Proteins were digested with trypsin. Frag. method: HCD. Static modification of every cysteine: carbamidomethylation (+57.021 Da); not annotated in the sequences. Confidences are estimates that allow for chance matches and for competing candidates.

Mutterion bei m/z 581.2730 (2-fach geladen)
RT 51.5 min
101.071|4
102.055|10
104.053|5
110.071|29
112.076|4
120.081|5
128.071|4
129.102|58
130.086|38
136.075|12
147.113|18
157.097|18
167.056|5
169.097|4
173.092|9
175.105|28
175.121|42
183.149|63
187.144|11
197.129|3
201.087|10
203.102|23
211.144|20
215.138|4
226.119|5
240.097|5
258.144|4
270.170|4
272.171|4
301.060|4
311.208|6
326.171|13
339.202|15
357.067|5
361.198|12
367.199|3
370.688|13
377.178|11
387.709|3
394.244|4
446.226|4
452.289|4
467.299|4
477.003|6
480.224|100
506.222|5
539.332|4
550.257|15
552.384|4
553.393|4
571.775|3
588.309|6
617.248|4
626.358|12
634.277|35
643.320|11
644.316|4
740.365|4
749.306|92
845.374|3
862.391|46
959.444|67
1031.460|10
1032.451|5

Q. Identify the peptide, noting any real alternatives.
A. TTPLN(+0.98)QESDR
Match probability: 99%

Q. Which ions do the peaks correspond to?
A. 101.071 -> imm(Q); 102.055 -> imm(E); 175.105 -> a2; 175.121 -> y1; 183.149 -> internal PL-CO; 203.102 -> b2; 211.144 -> internal PL; 326.171 -> internal PLN(+0.98); 377.178 -> y3; 480.224 -> y8²⁺; 506.222 -> y4; 617.248 -> y5-NH3; 634.277 -> y5; 749.306 -> y6; 862.391 -> y7; 959.444 -> y8

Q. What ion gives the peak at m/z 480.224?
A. The ion at m/z 480.224 is y8²⁺, corresponding to the last 8 residues (PLNQESDR), charge 2+.

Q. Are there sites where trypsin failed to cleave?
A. None present.

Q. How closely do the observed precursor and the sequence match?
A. We calculate m/z 581.2727, so the error is +0.4 ppm.

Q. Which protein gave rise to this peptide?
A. Exportin-7 (XPO7, Q9UIA9), residues 958 to 967.